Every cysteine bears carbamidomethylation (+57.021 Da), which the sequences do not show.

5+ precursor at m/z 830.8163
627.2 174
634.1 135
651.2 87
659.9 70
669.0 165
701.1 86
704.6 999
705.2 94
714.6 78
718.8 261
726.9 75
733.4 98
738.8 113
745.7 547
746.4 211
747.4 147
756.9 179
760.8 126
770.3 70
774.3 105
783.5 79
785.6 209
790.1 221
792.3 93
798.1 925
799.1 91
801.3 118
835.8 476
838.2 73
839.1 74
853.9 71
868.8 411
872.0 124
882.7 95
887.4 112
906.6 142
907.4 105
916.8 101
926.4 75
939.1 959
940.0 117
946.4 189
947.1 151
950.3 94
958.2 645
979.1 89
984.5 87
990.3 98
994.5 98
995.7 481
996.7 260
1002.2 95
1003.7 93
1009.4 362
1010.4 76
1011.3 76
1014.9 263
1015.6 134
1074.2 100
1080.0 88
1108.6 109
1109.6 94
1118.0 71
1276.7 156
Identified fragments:
y20^3 798.1
y21^3 +I 835.8
y22^3 +V 868.8
y24^3 +PN 939.1
y25^3 +G 958.2
b6 733.4
b9 +FDL 1108.6
b12^2 +GNG 669.0
b14^2 +PN 774.3
b5 or y10^2 634.1
b9 isotope 1109.6
Suggested sequence: GYIHYVFDLGNGPNVIKGNS[Formyl]DRPLNDNQWHNVVITR (confidence 0.15); GYIHYVFDLGNGPNVIKGNSDRPLNDNQWHNVVIT[Formyl]R (confidence 0.10)
Measured neutral mass: 4149.045 Da

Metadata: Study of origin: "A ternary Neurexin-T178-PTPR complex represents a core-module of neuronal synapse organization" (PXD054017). Species in the dataset: Mus musculus and Rattus norvegicus. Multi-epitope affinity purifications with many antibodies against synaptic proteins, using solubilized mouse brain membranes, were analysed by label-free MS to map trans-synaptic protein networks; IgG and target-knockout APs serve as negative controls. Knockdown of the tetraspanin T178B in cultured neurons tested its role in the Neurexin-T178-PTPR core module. Conditions of this sample: material: brain membrane fraction; treatment: affinity purification with anti-NRX3; method: Orbitrap Elite, CID top10. Proteolysis was carried out with trypsin. Precursors were fragmented using CID. MS2 resolution: low (0.5 m/z tolerance).